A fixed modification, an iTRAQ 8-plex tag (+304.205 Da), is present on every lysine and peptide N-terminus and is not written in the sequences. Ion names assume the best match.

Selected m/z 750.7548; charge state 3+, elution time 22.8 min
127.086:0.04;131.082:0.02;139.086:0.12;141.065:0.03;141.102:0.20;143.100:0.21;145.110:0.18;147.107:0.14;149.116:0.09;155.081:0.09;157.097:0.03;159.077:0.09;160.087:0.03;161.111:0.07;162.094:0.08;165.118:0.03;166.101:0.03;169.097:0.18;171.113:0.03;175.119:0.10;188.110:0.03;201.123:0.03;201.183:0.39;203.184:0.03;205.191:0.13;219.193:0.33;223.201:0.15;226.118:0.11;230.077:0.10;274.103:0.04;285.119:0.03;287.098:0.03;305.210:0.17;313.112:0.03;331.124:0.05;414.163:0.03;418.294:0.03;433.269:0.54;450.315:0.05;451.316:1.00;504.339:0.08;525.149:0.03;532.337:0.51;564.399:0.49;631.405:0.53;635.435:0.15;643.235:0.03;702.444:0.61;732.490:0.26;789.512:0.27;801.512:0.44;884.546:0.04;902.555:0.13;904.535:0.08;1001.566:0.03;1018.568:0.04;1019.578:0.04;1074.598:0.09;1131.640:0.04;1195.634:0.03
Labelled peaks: int(GP-CO) at 127.086, int(TG-CO) at 131.082, int(TG-H2O) at 141.065, int(PA-CO) at 141.102, int(GP) at 155.081, int(TG) at 159.077, int(PA) at 169.097, int(VA) at 171.113, int(VT) at 201.123, int(GPA) at 226.118, int(ND) at 230.077, int(TGD) at 274.103, int(NDG) at 287.098, whole tag at 305.210, int(TND-H2O) at 313.112, int(TND) at 331.124, b1 at 433.269, y1 at 451.316, a2 at 504.339, b2 at 532.337, y2 at 564.399, b3 at 631.405, y3 at 635.435, b4 at 702.444, y4 at 732.490, y5 at 789.512, b5 at 801.512, b6-H2O at 884.546, b6 at 902.555, y6 at 904.535, y7 at 1018.568, y7 13C at 1019.578, b8 at 1074.598
Peptide: QVVAVTGDGTNDGPALK, 99%
PTMs: only the fixed ones
Molecular formula: C83[13C]14H164N26[15N]2O32
Monoisotopic mass: 2249.2477 Da
Mass error: -2.3 ppm
Matched intensity: 73%
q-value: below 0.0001

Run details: Organism(s): Acanthochromis polyacanthus. Experimental condition: material: whole brain; time: juvenile, 5 weeks old; extract: protein, tryptic peptides, SCX fractionated; mixed channels: control and elevated CO2 (short-term, long-term, inter-generational) for sensitive and tolerant parental phenotypes. Cleaved with trypsin. Recorded on Q Exactive HF.